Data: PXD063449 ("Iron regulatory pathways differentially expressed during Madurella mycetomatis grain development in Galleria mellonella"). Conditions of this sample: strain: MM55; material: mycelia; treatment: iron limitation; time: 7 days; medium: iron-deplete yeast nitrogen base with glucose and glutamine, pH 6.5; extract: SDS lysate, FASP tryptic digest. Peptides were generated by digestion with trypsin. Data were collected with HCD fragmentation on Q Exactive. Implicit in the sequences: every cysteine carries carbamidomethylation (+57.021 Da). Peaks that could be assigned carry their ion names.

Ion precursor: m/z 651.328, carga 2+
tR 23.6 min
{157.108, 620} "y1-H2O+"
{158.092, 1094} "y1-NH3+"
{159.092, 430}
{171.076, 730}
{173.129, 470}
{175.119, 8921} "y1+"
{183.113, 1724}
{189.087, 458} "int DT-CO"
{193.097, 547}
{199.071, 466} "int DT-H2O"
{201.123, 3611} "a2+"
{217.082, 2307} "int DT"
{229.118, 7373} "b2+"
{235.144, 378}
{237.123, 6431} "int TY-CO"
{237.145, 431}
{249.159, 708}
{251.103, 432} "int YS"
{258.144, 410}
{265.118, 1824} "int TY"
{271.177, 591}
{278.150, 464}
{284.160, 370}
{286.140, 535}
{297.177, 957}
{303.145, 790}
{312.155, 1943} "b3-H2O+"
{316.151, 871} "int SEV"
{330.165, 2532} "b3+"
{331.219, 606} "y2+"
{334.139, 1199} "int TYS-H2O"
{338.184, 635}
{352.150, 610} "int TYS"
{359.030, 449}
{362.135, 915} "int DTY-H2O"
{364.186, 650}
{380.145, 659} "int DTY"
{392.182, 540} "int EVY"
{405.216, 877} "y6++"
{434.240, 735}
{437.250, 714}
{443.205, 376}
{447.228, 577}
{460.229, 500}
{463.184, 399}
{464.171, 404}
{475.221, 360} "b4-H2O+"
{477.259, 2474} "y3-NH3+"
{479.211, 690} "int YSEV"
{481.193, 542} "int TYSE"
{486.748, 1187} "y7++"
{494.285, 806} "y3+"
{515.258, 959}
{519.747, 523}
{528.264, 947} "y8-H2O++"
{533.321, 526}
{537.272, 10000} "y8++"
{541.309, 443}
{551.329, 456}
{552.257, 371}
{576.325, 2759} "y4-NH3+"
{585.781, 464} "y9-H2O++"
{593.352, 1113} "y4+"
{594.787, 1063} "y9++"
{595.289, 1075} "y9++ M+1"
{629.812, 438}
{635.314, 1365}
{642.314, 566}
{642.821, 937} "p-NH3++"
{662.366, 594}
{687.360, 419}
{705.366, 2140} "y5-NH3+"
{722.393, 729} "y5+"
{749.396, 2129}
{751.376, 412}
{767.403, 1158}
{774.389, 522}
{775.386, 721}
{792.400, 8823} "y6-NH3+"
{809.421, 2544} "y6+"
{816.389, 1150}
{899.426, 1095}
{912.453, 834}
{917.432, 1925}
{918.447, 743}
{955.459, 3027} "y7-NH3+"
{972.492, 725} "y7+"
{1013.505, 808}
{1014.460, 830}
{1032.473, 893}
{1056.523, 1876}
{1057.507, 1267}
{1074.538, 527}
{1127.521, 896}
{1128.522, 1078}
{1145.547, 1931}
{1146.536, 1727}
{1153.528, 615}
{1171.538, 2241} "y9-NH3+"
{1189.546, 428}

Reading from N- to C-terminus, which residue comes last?
The residue is arginine (R).

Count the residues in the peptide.
It contains 10 residues.

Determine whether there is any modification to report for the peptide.
No, none to report.

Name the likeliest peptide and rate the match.
LDTYSEVYRR
P(correct): 99%

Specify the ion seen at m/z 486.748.
m/z 486.748 is y7++: the last 7 residues (YSEVYRR), charge 2+.

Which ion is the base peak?
At m/z 537.272: y8++, corresponding to the last 8 residues (TYSEVYRR), charge 2+.